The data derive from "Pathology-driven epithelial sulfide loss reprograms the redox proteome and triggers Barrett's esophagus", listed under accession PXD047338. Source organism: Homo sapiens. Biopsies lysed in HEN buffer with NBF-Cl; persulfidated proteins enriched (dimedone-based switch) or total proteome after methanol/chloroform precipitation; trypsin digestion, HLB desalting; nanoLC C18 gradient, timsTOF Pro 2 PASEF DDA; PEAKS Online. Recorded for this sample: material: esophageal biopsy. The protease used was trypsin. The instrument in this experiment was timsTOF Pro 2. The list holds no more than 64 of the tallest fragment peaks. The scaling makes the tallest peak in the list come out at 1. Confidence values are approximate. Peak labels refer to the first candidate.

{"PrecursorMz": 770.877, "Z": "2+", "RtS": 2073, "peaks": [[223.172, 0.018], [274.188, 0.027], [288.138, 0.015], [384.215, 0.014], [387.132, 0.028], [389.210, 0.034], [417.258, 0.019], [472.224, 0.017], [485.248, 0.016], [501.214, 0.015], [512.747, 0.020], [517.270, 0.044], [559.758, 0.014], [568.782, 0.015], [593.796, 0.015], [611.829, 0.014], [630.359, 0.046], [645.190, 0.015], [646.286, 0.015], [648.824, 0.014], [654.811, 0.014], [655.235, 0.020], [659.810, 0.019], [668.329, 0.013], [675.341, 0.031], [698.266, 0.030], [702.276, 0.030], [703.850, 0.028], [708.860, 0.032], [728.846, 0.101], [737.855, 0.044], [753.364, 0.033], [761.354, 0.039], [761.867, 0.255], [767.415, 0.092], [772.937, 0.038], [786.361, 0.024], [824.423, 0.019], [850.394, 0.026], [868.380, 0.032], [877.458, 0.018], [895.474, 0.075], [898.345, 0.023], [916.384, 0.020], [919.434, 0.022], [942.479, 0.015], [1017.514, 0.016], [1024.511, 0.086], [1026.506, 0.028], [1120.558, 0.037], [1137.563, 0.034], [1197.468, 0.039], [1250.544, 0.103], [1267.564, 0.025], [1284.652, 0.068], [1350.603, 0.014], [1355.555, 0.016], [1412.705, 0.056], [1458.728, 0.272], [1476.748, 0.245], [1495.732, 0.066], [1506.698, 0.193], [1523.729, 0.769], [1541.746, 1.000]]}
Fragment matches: [(274.188, "y2 +VR"), (389.210, "y3 +D"), (517.270, "y4 +Q"), (630.359, "y5 +L"), (767.415, "y6 +H"), (384.215, "y6++"), (895.474, "y7 +Q"), (1024.511, "y8 +E"), (1284.652, "y10 +M[Oxidation]L"), (1412.705, "y11 +Q"), (646.286, "b5"), (512.747, "b8++ +QHL"), (1267.564, "b10 +QD"), (877.458, "y7-H2O"), (1120.558, "y9-NH3"), (387.132, "b3-NH3"), (1250.544, "b10-NH3"), (761.867, "precursor-H2O++")]
Proposed peptide: QQM[Oxidation]LEQHLQDVR
Certainty: 99%
Modifications: oxidation on M3
Explained intensity: 23%
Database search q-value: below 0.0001
Protein match: Signal transducer and activator of transcription 3 (STAT3, P40763)
Location: 141-152
Order not fixed by the main ion series: M3-L4, V11-R12